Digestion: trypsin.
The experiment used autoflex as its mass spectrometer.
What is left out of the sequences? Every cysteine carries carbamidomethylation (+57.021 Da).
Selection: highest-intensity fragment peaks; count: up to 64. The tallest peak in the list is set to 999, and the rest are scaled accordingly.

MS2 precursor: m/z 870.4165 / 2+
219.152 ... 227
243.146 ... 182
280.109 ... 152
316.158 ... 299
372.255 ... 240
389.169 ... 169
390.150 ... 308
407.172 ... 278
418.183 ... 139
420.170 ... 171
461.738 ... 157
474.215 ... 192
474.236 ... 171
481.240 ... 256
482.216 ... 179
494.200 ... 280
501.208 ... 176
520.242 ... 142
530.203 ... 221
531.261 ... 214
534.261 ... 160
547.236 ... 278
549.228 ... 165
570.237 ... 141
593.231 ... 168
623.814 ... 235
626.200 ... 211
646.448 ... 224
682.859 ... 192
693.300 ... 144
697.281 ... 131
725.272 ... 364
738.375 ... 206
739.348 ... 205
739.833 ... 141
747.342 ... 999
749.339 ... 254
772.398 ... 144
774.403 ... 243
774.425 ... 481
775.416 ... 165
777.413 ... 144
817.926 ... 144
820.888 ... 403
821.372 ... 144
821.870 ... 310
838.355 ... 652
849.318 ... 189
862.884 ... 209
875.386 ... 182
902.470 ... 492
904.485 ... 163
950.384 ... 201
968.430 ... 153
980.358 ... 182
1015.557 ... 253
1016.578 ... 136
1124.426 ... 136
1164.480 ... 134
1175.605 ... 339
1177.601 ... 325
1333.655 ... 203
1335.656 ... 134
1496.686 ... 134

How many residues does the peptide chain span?
Number of residues: 14.

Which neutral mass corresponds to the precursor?
It comes to 1738.818 Da, via (m/z − 1.00728) × 2.

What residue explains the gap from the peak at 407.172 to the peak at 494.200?
The step is 87.028; serine (S) has residue mass 87.032 and matches it.

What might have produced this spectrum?
VFCSACLQECLKPK
Confidence in the match: 99%

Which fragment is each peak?
372.255 is y3 +KPK | 774.425 is y6 +ECL | 902.470 is y7 +Q | 1015.557 is y8 +L | 1175.605 is y9 +C | 623.814 is y10++ +A | 1333.655 is y11 +S | 747.342 is y12++ +C | 820.888 is y13++ +F | 407.172 is b3 +VFC | 494.200 is b4 +S | 725.272 is b6 +AC | 838.355 is b7 +L | 1496.686 is b12 | 389.169 is b3-H2O | 547.236 is b5-H2O | 739.833 is b12-H2O++ | 219.152 is a2 | 697.281 is a6 | 531.261 is internal-ECLK

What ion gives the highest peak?
m/z: 747.342 | Ion: y12++ | Description: the last 12 residues (CSACLQECLKPK), charge 2+

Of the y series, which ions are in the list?
y3, y6, y7, y8, y9, y10, y11, y12 and y13.

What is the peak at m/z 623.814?
Identity of m/z 623.814: y10++ - the last 10 residues (ACLQECLKPK), charge 2+.

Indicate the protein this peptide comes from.
E3 ubiquitin-protein ligase RNF114 (RNF114, Q9Y508), residues 47 to 60.